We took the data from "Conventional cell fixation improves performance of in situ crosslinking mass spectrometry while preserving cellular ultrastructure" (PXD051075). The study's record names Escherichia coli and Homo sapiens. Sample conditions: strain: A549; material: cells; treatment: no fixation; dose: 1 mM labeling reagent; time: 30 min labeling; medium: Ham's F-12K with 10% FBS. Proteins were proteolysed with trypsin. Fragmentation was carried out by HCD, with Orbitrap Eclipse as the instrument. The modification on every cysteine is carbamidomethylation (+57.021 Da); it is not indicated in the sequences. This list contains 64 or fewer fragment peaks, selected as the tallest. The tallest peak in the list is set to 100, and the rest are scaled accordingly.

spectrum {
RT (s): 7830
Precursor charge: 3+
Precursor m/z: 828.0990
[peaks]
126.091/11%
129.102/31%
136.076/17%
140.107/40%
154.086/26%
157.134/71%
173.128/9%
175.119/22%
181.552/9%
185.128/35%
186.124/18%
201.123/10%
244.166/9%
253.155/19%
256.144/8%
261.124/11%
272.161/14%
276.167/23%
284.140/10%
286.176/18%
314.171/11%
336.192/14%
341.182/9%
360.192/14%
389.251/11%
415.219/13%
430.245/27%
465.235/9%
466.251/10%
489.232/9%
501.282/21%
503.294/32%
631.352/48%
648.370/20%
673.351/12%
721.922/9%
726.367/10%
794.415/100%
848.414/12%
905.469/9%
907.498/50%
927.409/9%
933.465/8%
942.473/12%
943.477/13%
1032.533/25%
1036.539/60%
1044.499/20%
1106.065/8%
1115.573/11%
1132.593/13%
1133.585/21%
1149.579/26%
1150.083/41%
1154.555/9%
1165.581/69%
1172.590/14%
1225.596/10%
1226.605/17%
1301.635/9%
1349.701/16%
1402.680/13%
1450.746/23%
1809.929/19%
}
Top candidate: ALSSEGKPYVTK[Propionyl]EELYQNLTR
How sure: 90%
Lower-ranked matches: none in contention
Modifications: propionylation on K12 | Molecular formula: C110H176N28O37 | Monoisotopic mass: 2481.2751 Da | Mass error: +0.0 ppm | Intensity explained: 67% | Backbone bonds with an ion: 15 of 20 | Source protein: Spectrin alpha chain, non-erythrocytic 1 (SPTAN1, Q13813) | Measured neutral mass: 2481.275 Da | Residues the ladder does not order: A1-L2, S4-K7, P8-Y9
Fragment annotation: 794.415 is y(6), 157.134 is a(2), 1165.581 is y(9), 1036.539 is y(8), 907.498 is y(7), 631.352 is y(5), 1150.083 is y(19)++ isotope, 185.128 is b(2), 503.294 is y(4), 1149.579 is y(19)++, 1032.533 is b(10), 1450.746 is y(11), 276.167 is y(2), 175.119 is y(1), 1133.585 is b(11), 1809.929 is y(14), 286.176 is int TK[Propionyl], 186.124 is y(3)-H2O++, 136.076 is immonium Y, 1349.701 is y(10), 272.161 is b(3), 360.192 is int PYV, 415.219 is int TK[Propionyl]E, 673.351 is b(7), 261.124 is int PY, 389.251 is y(3), 314.171 is int K[Propionyl]E, 1115.573 is b(11)-H2O, 201.123 is int LS, 905.469 is y(14)++, 341.182 is b(4)-H2O, 173.128 is int LS-CO, 244.166 is a(3), 1106.065 is y(18)++, 933.465 is b(9)